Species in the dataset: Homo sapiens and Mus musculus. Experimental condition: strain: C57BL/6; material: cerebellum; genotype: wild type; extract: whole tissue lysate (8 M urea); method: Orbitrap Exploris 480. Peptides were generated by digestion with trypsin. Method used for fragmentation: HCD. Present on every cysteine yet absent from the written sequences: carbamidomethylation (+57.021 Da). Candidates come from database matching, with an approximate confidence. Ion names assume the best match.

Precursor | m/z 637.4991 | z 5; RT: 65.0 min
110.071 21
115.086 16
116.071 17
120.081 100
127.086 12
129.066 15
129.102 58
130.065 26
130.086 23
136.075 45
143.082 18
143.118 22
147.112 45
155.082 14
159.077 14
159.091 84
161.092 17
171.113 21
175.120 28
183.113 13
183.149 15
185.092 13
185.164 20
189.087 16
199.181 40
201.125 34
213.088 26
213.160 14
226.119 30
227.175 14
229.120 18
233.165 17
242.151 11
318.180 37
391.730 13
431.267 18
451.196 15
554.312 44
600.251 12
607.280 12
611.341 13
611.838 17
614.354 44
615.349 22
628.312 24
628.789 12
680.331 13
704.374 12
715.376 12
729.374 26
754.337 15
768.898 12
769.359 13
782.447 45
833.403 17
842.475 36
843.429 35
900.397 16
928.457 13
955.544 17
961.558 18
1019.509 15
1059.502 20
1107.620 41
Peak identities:
ion	m/z
y1	147.112
y7	782.447
y7++	391.730
y10	1107.620
y10++	554.312
y11++	611.341
y12++	704.374
y13++	768.898
y17++	1019.509
b2	189.087
y1-H2O	129.102
y1-NH3	130.086
b7-H2O	600.251
a2	161.092
internal PMNWPQ	754.337
imm H	110.071
imm F	120.081
imm W	159.091
y11++ isotope	611.838
Best match: STSGPGMPMNWPQFEEWNPDLPHTTAKK (fairly confident, 90%)
Modified residues: none
Theoretical neutral mass: 3182.4590 Da
Cleavages seen: 8 of 27
Protein: Protein kinase C and casein kinase substrate in neurons protein 1 (Pacsin1, Q61644)
Protein positions: 286-313
Order not shown by the fragments: S1-T2, S3-W11, P12-E15, P19-L21, P22-K27